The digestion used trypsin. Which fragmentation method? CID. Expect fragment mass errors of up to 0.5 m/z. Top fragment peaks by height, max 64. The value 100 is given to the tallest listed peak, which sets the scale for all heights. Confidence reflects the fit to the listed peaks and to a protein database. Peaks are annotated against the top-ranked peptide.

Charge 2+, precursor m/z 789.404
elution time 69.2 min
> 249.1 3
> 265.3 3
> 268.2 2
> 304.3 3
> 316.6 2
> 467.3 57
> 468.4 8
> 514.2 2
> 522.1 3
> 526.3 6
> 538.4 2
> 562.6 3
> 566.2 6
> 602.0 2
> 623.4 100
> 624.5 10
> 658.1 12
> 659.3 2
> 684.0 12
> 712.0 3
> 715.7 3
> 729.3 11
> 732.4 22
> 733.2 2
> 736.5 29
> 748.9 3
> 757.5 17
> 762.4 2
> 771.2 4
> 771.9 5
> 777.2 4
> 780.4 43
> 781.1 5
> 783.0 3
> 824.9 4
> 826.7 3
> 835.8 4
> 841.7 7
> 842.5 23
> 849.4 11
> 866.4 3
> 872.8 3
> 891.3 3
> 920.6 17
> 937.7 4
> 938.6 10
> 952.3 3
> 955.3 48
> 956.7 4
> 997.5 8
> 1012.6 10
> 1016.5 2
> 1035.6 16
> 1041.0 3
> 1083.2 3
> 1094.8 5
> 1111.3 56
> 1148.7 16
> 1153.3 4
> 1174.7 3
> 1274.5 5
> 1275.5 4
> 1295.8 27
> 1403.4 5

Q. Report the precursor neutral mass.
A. It comes to 1576.793 Da, via (m/z − 1.00728) × 2.

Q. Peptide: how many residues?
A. 14 residues long.

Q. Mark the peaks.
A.
m/z 304.3: y(2)
m/z 467.3: y(3)
m/z 566.2: y(4)
m/z 623.4: y(5)
m/z 736.5: y(6)
m/z 849.4: y(7)
m/z 920.6: y(8)
m/z 1035.6: y(9)
m/z 1148.7: y(10)
m/z 1295.8: y(11)
m/z 684.0: y(12) 2+
m/z 732.4: y(13) 2+
m/z 658.1: b(6)
m/z 729.3: b(7)
m/z 842.5: b(8)
m/z 955.3: b(9)
m/z 1012.6: b(10)
m/z 1111.3: b(11)
m/z 265.3: b(3)-H2O
m/z 526.3: b(5)-NH3
m/z 938.6: b(9)-NH3
m/z 780.4: precursor-H2O 2+
m/z 468.4: y(3) 13C
m/z 624.5: y(5) 13C
m/z 659.3: b(6) 13C

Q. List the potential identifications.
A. NPAM[Oxidation]LDALIGVYER, very strong, 99%

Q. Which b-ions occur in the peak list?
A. b6, b7, b8, b9, b10 and b11.